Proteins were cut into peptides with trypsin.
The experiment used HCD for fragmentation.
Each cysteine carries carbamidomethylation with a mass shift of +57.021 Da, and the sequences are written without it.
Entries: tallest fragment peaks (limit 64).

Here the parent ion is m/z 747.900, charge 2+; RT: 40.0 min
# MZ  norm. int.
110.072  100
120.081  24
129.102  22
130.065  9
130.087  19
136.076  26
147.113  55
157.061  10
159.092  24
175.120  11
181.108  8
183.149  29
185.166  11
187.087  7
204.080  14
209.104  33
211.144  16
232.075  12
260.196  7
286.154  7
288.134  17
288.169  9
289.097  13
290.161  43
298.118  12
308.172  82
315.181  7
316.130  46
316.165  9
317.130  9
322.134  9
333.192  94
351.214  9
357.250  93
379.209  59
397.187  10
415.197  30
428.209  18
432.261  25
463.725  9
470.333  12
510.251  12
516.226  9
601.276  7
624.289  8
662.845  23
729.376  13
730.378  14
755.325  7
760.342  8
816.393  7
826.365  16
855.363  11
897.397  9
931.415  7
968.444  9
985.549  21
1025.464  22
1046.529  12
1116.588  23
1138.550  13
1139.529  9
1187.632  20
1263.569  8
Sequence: GIHAMGGMAAQIPIK - 0.99
Modifications: none; Formula: C65H111N19O17S2; Bond coverage: 12 of 14; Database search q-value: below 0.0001; Precursor neutral mass: 1493.785 Da
What each peak is:
m/z 147.113: y1
m/z 260.196: y2
m/z 357.250: y3
m/z 470.333: y4
m/z 985.549: y10
m/z 1116.588: y11
m/z 1187.632: y12
m/z 662.845: y13(2+)
m/z 308.172: b3
m/z 379.209: b4
m/z 510.251: b5
m/z 624.289: b7
m/z 755.325: b8
m/z 826.365: b9
m/z 897.397: b10
m/z 1025.464: b11
m/z 1138.550: b12
m/z 129.102: y1-H2O
m/z 130.087: y1-NH3
m/z 290.161: b3-H2O
m/z 351.214: a4
m/z 181.108: internal HA-CO
m/z 183.149: internal IP-CO
m/z 209.104: internal HA
m/z 211.144: internal IP
m/z 317.130: internal AMGG
m/z 110.072: imm(H)